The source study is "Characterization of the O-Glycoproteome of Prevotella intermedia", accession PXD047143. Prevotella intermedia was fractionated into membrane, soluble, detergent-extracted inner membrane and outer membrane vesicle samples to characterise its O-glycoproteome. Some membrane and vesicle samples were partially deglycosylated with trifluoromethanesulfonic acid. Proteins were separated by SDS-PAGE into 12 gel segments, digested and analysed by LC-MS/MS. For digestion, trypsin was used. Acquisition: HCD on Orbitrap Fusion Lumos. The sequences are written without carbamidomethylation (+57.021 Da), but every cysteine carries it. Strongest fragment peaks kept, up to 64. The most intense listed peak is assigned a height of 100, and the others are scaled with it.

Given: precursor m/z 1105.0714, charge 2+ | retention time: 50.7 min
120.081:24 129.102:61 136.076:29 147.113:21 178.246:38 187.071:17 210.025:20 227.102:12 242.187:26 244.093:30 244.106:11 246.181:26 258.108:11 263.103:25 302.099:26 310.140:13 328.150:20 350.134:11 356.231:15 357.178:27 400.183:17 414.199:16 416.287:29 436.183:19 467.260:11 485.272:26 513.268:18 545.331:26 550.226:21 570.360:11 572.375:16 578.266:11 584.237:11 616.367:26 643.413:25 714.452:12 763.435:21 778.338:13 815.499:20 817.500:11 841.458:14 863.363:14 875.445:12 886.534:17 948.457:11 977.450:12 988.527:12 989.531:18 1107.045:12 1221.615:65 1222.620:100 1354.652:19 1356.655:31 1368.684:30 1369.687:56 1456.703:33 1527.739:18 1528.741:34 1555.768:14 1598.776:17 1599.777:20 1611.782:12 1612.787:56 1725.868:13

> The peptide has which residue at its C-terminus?
Residue: lysine (K).

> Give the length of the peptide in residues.
19 amino acid residues.

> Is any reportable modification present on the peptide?
No, there is none to report.

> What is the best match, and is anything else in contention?
IKNELGWFPETMFAEGIVK
Certainty: 99%

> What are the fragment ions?
- 147.113: y1
- 246.181: y2
- 416.287: y4
- 545.331: y5
- 616.367: y6
- 763.435: y7
- 1221.615: y11
- 1368.684: y12
- 1611.782: y14
- 242.187: b2
- 356.231: b3
- 485.272: b4
- 841.458: b7
- 988.527: b8
- 129.102: y1-H2O
- 467.260: b4-H2O
- 258.108: int AEG
- 310.140: int PET-H2O
- 328.150: int PET
- 357.178: int NEL
- 414.199: int NELG
- 120.081: immonium F

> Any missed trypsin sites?
Yes: after K2 (1 in all).